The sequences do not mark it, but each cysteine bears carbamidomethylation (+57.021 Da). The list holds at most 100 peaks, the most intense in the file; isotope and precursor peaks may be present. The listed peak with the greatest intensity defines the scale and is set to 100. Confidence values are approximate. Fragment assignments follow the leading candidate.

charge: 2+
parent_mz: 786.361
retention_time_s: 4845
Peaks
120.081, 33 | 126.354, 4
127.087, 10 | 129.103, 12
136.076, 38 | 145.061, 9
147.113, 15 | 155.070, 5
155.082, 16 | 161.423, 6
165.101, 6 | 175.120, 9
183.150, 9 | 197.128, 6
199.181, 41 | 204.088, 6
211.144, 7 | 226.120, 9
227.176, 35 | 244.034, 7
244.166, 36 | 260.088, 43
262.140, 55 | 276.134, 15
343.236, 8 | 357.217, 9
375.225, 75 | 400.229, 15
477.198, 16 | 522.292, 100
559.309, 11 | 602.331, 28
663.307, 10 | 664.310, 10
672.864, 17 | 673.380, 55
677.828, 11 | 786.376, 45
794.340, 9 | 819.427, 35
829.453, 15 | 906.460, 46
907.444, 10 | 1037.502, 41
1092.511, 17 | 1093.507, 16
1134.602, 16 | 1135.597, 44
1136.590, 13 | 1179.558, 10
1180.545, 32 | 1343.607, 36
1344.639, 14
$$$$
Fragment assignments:
y1: 147.113
y2: 244.166
y3: 343.236
y5: 559.309
y7: 819.427
y8: 906.460
y9: 1037.502
b2: 145.061
b3: 260.088
y1-H2O: 129.103
int. PYTD: 477.198
imm(F): 120.081
imm(Y): 136.076
Possible identities:
  SGDFQMSPYTDVPK | high
Modified residues: none
Elemental formula: C69H102N16O24S
Monoisotopic mass: 1570.6974 Da
Share of listed intensity explained: 29%
Cleavages seen: 9 of 13
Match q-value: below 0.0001
From protein: Protein HEG homolog 1 (Heg1, E9Q7X6)
Location: 1243-1256
Protein's organism: Mus musculus
Measured neutral mass: 1570.707 Da
Residues whose order the peaks leave open: S1-G2, F4-Q5, P8-Y9, T10-D11
Looks chimeric with: GPAPLGTFQVTTPQR [z=2] - b2 155.082, y1 175.120, b3 226.120, y3 400.229, y5 602.331, y7 829.453

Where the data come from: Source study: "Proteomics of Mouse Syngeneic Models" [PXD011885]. Derived from Mus musculus. The sample: strain: RENCA; tumor type: renal cancer; extract: membrane-enriched fraction. Protease used: trypsin. Fragment spectra were generated by HCD and measured on Q Exactive.